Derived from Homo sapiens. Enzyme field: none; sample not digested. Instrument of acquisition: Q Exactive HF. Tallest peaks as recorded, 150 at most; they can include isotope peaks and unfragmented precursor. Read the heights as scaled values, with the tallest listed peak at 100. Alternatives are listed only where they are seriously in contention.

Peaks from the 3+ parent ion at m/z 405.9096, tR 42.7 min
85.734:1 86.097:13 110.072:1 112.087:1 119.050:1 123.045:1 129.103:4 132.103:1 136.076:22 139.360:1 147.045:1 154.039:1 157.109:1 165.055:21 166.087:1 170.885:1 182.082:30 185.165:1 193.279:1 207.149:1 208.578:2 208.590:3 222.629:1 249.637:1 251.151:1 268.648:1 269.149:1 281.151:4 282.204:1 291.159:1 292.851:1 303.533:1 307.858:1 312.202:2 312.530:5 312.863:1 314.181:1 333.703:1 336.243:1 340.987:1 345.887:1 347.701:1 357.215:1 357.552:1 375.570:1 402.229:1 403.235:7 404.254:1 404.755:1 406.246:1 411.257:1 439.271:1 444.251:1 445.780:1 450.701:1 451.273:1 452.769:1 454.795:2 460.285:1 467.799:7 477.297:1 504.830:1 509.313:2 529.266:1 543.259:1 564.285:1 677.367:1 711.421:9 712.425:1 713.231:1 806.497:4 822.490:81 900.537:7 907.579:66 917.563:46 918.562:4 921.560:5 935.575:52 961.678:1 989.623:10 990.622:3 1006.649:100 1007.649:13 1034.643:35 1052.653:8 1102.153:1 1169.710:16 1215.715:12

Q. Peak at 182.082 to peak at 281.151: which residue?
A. The difference is 99.069, which corresponds to valine (V), residue mass 99.068.

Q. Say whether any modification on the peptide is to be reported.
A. No.

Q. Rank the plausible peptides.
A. RMRHLKIVY
P(correct): 99%
Other candidates: none found

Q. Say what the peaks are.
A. a8 = 1006.649, b6 = 822.490, a7 = 907.579, b7 = 935.575, b7-H2O = 917.563, b8 = 1034.643, y1 = 182.082, immonium Y = 136.076, a8 isotope = 1007.649, immonium L/I = 86.097, p = 1215.715, b6-NH3++ = 403.235, b7-H2O isotope = 918.562, y2 = 281.151, b8-NH3++ = 509.313, b3 = 444.251, b3++ = 222.629, b4++ = 291.159, b4-NH3 = 564.285, b5++ = 347.701, b5-NH3 = 677.367, int. HL = 251.151, immonium R-NH3 = 112.087, immonium H = 110.072

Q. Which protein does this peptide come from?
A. Large ribosomal subunit protein eL37 (RPL37, P61927), residues 63 to 71.

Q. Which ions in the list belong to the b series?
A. b3, b4, b5, b6, b7 and b8.

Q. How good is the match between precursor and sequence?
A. Referenced to the computed m/z of 405.9096, the error is 0.0 ppm.